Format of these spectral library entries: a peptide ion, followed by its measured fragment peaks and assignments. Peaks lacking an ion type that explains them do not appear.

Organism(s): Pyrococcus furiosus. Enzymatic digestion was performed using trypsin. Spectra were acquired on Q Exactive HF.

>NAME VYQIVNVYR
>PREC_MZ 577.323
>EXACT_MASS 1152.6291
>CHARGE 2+
# MZ	int	annotation
136.076	100	immonium Y
235.144	18	a2
263.140	15	b2
551.298	20	y4
650.364	32	y5
763.444	52	y6
891.494	28	y7
$$$$
Assignment confidence: 0.99

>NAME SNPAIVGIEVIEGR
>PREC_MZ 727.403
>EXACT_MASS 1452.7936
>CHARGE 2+
# MZ	int	annotation
141.102	9	internal PA-CO
169.097	68	internal PA
175.119	9	y1
202.083	26	b2
232.139	9	y2
342.177	9	a4
353.144	15	b4-NH3
370.172	49	b4
466.228	11	b5-NH3
702.372	11	y6
815.456	11	y7
872.483	93	y8
971.549	100	y9
1084.630	42	y10
$$$$
Assignment confidence: 0.98

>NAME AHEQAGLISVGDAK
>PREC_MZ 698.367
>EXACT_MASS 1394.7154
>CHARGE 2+
# MZ	int	annotation
110.071	24	immonium H
129.102	13	y1-H2O
147.112	21	y1
181.109	18	a2
209.104	100	b2
218.150	34	y2
267.109	5	internal HE
338.146	31	b3
390.199	18	y4
489.264	7	y5
576.299	22	y6
889.458	6	b9-H2O
$$$$
Assignment confidence: 0.99